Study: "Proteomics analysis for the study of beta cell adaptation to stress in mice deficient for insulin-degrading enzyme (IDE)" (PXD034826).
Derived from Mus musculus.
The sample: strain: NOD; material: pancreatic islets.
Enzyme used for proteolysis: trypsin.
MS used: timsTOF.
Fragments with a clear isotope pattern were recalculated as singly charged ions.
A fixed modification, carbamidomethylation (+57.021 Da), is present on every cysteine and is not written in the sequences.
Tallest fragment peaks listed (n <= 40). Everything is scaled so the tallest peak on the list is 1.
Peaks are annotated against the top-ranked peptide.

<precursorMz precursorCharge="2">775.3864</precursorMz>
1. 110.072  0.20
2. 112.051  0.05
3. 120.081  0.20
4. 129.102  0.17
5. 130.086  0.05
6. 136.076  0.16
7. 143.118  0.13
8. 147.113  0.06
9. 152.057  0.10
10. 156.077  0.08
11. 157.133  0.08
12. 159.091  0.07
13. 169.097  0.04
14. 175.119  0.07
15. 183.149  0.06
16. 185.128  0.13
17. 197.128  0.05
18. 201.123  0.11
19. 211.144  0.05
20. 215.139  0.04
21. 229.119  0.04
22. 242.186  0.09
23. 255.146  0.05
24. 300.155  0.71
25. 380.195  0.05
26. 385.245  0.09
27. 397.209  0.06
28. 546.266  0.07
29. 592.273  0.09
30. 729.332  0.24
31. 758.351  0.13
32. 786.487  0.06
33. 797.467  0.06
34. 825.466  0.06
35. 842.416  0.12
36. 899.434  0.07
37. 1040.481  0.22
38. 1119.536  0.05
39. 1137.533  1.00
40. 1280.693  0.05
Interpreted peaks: 110.072 (imm. H), 136.076 (imm. Y), 157.133 (a2), 169.097 (PA internal), 183.149 (LP-CO internal), 185.128 (b2), 201.123 (DL-CO internal), 211.144 (LP internal), 229.119 (DL internal), 300.155 (b3), 380.195 (PPAN internal), 397.209 (ADLP internal), 546.266 (y5), 592.273 (PPANPD internal), 758.351 (y7), 1040.481 (y10), 1137.533 (y11)
Proposed peptide: IADLPPANPDHIGGY
Conf.: 0.90
Modifications: none; Elemental formula: C70H104N18O22; Calculated mass: 1548.7573 Da; Error: +0.6 ppm; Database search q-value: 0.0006; Protein: Electrogenic aspartate/glutamate antiporter SLC25A12, mitochondrial (Slc25a12, Q8BH59); Organism: Mus musculus; Termini: one end was not made by the enzyme; Residues the ladder does not order: I1-A2, P6-N8, P9-D10, H11-Y15